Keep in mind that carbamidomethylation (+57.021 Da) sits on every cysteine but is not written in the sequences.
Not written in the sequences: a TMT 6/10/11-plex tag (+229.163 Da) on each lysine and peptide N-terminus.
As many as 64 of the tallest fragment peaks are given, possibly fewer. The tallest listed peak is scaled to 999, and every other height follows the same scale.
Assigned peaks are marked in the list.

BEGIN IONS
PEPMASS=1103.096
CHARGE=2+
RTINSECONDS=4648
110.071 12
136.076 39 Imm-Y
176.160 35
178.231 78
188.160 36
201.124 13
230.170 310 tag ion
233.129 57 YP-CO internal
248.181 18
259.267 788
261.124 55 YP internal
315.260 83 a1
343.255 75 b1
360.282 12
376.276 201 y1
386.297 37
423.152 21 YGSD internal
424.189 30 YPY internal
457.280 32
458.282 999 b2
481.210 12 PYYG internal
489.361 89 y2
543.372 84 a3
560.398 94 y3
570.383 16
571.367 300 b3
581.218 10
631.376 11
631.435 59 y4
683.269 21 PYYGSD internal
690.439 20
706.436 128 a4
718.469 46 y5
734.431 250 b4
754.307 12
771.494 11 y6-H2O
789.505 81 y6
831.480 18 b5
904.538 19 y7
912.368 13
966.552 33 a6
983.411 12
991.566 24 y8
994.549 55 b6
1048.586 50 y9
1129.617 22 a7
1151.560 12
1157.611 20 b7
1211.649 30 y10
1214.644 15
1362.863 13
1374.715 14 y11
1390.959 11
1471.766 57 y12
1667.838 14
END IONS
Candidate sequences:
#1 LDIYPYYGSDASAAIK | 0.99
Modified residues: only the fixed ones
Intensity explained: 74%
Bond coverage: 15 of 15
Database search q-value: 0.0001
Protein: Putative aminopeptidase YhfE (yhfE, O07603)
Order not fixed by the main ion series: none

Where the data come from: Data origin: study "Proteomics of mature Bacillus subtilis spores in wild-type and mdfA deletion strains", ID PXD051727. The biological material was derived from Bacillus subtilis PY79. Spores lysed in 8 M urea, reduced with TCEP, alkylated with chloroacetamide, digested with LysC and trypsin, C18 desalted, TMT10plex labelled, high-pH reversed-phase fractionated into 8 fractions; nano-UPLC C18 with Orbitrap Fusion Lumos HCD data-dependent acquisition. Enzyme used for proteolysis: trypsin.